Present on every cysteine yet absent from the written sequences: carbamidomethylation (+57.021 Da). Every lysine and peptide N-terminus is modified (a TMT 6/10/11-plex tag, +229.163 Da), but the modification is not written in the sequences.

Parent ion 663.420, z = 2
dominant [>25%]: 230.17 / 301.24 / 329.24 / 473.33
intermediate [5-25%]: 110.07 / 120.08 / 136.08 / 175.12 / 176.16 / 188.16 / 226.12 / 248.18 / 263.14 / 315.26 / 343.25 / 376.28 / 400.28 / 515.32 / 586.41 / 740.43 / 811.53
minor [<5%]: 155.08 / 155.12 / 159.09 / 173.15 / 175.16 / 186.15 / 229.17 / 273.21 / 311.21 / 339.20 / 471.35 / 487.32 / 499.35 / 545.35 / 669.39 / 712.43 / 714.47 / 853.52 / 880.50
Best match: VWPGALPK (0.90)
Modifications: only the fixed ones
Intensity explained: 71%
Backbone bonds with an ion: 7 of 7
Source protein: Ankyrin repeat and SOCS box protein 10 (Asb10, Q91ZT7)
Observed mass: 1324.825 Da
Stretches of unproven order: none
Assigned peaks: {"y1": 376.28, "y2": 473.33, "y3": 586.41, "y5": 714.47, "y6": 811.53, "b1": 329.24, "b2": 515.32, "b4": 669.39, "b5": 740.43, "b6": 853.52, "a1": 301.24, "a2": 487.32, "a5": 712.43, "internal PG": 155.08, "internal PGA": 226.12, "internal PGAL": 339.20, "imm(W)": 159.09, "intact tag": 230.17}

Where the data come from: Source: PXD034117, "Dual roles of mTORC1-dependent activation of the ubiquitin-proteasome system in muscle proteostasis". The specimen is from Mus musculus. Conditions of this sample: material: skeletal muscle. The proteins had been digested by trypsin. Note that the instrument was Q Exactive HF.